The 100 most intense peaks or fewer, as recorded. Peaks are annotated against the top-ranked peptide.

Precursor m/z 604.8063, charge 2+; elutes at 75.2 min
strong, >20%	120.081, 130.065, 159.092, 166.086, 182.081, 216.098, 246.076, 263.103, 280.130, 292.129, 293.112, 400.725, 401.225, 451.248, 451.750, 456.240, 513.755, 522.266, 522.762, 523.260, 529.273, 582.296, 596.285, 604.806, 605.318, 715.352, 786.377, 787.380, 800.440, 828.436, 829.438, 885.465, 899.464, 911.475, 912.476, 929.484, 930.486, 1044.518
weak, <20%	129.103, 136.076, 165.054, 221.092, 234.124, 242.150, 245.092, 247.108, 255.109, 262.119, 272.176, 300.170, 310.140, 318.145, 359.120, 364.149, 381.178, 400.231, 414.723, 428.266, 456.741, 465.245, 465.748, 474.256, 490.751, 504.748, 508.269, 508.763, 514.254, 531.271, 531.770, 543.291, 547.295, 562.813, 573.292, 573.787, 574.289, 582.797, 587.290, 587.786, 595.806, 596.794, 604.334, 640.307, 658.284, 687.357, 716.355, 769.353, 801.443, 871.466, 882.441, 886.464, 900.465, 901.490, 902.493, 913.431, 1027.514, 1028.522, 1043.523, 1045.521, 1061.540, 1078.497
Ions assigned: 166.086 = y1 +F | 280.130 = y2 +N | 381.178 = y3 +T | 547.295 = y8²⁺ | 400.231 = b3 +DRK | 529.273 = b4 +E | 715.352 = b5 +W | 828.436 = b6 +L | 414.723 = b6²⁺ | 929.484 = b7 +T | 465.245 = b7²⁺ | 1043.523 = b8 +N | 522.266 = b8²⁺ | 262.119 = y2-H2O | 263.103 = y2-NH3 | 364.149 = y3-NH3 | 255.109 = b2-NH3 | 911.475 = b7-H2O | 456.240 = b7-H2O²⁺ | 513.755 = b8-NH3²⁺ | 687.357 = a5 | 800.440 = a6 | 901.490 = a7 | 595.806 = p-H2O²⁺ | 604.806 = p²⁺ | 120.081 = immonium F | 159.092 = immonium W | 456.741 = b7-H2O²⁺ 13C | 465.748 = b7²⁺ 13C | 514.254 = b8-NH3²⁺ 13C | 716.355 = b5 13C | 801.443 = a6 13C | 829.438 = b6 13C | 902.493 = a7 13C | 912.476 = b7-H2O 13C | 930.486 = b7 13C
Top hit: DRKEWLTNF
Probability correct: 0.99
Modifications: none
Elemental formula: C55H81N15O16
Matched intensity: 46%
Bond coverage: 7 of 8
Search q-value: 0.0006

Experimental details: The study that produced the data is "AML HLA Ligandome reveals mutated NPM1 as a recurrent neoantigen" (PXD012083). The analysed material came from Homo sapiens. Sample details: clinical group: acute myeloid leukemia; extract: HLA-bound peptides (immunoprecipitation). Take into account that no protease digestion was applied to these peptides. Note that fragmentation was by HCD.